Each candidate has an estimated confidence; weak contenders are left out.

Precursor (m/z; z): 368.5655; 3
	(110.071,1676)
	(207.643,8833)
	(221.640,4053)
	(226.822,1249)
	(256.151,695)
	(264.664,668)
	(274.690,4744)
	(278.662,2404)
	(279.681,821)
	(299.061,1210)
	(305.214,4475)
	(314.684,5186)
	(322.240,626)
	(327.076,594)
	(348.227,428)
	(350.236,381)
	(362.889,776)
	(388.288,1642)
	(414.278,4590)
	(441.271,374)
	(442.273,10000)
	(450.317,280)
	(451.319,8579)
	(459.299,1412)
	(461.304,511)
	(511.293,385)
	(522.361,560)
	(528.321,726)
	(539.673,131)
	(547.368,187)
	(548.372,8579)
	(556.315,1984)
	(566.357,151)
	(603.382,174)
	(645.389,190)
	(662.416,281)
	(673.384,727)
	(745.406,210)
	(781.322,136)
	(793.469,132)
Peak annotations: y1 +K[+304.2071] (451.319), y2 +P (548.372), y2^2+ (274.690), b5 (556.315), a5 (528.321), prec-17^3+ (362.889), tag ion (305.214)
Proposed sequence: [+42.0106]-MIIGVPK[+304.2071]
How sure: more likely than not, 80%
Alternatives: none of these - less likely, 20%
Measured neutral mass: 1102.675 Da

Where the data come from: Sample: Bdellovibrio bacteriovorus HD100. Recorded for this sample: strain: HD100 and K-12 MG1655; material: cell pellet; genotype: wild type; medium: Ca/HEPES buffer. Cleavage enzyme: trypsin. Data were collected on Orbitrap Fusion Lumos.